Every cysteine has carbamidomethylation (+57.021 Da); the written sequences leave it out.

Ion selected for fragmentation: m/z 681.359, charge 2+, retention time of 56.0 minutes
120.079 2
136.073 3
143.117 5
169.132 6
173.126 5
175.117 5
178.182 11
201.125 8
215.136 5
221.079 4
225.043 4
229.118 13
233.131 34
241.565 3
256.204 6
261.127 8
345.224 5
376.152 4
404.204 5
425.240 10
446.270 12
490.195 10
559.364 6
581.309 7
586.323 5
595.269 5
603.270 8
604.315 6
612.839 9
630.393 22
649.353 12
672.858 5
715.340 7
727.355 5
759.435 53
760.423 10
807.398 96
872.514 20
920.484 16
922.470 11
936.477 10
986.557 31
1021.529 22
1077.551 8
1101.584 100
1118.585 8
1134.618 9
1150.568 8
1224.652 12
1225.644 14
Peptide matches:
1) M[+15.9949]IDNIEALTGLR [very strong]
Modifications: oxidation on M1
Theoretical neutral mass: 1360.7021 Da
Cleavages seen: 9 of 11
Measured neutral mass: 1360.703 Da
Peak assignments: y_1 = 175.117, int(LT) = 215.136, int(ID) = 229.118, a_2 = 233.131, b_2 = 261.127, y_3 = 345.224, b_3 = 376.152, y_4 = 446.270, b_4 = 490.195, y_5 = 559.364, b_5 = 603.270, y_6 = 630.393, p-CH4SO^2 = 649.353, y_7 = 759.435, y_8 = 872.514, y_9 = 986.557, y_10 = 1101.584

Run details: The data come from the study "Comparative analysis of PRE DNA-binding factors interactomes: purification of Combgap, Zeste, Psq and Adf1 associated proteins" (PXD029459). Source organism: Drosophila melanogaster. Sample conditions: strain: S2 cells; material: nuclear extract; extract: immunoprecipitation eluate. Digestion: trypsin. What were the spectra measured on? Orbitrap Fusion Lumos.